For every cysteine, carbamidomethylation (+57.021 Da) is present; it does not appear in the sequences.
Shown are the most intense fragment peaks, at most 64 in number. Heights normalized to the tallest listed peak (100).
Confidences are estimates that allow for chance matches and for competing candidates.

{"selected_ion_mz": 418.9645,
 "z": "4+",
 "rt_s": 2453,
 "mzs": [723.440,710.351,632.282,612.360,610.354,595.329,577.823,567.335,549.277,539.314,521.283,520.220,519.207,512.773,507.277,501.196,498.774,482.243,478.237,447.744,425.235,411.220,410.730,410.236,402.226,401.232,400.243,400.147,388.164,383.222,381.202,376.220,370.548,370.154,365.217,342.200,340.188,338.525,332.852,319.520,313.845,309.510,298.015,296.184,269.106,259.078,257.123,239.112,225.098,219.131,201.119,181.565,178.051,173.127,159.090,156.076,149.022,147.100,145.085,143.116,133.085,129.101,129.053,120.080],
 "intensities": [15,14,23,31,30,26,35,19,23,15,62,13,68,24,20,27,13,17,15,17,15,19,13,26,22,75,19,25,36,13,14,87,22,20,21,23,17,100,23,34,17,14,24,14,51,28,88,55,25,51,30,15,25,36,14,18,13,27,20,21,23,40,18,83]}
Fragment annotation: immonium F at 120.08; b2 at 225.10; y2-H2O at 239.11; y2 at 257.12; y3-H2O at 370.15; b3 at 381.20; y3 at 388.16; internal MMH at 400.15; b7-H2O(2+) at 410.24; b7-NH3(2+) at 410.73; b4 at 482.24; y4-H2O at 501.20; b9-NH3(2+) at 512.77; y4 at 519.21; b9(2+) at 521.28; a5 at 567.34; b10(2+) at 577.82; b5 at 595.33; y5 at 632.28; b6 at 723.44
Suggested sequence: SHRTLKNFGLMMHT
Confidence: 0.99
Intensity explained: 37%
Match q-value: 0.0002
Observed mass: 1671.829 Da
Order not fixed by the main ion series: S1-H2, N7-G9, H13-T14

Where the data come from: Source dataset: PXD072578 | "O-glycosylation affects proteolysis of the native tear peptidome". The sample was obtained from Homo sapiens. Sample conditions: material: tear fluid; extract: endogenous peptides (10 kDa filtrate). Measurement was carried out with no protease digestion. Instrument used: Orbitrap Eclipse. Fragmentation used: HCD.